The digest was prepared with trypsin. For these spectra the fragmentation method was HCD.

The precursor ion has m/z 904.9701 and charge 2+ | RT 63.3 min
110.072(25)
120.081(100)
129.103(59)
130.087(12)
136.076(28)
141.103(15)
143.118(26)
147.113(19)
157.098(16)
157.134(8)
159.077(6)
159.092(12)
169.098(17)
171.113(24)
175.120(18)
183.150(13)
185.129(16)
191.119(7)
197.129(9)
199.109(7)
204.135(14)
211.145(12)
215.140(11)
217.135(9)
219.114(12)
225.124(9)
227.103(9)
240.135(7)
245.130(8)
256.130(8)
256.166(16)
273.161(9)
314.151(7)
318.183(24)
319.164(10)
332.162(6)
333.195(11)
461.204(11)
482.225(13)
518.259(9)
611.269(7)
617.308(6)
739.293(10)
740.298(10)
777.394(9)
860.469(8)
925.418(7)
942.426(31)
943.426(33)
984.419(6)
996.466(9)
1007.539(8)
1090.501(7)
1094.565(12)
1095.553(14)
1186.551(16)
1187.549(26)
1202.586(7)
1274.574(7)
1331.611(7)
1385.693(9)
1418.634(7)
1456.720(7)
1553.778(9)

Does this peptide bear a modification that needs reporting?
No modifications to list.

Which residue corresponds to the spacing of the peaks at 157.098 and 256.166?
They sit 99.068 apart, and that matches valine (V) (residue mass 99.068).

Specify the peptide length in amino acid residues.
The peptide is 17 residues long.

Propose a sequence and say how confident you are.
1. GVVPASGFSFSAQQIWK: 99%

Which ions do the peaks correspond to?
{"120.081": "imm(F)", "129.103": "a2", "130.087": "y1-17", "147.113": "y1", "157.098": "b2", "159.092": "imm(W)", "256.130": "int PAS", "256.166": "b3", "333.195": "y2", "777.394": "y14^2+", "860.469": "y7", "1007.539": "y8", "1094.565": "y9", "1385.693": "y12", "1456.720": "y13", "1553.778": "y14"}
Likely co-fragmented peptide: AVFASGSPFPSFEYDGK (2+, m/z 903.42): b2 171.113, y2 204.135, b3 318.183, y3 319.164, y4 482.225, y5 611.269, y8 942.426, y10 1186.551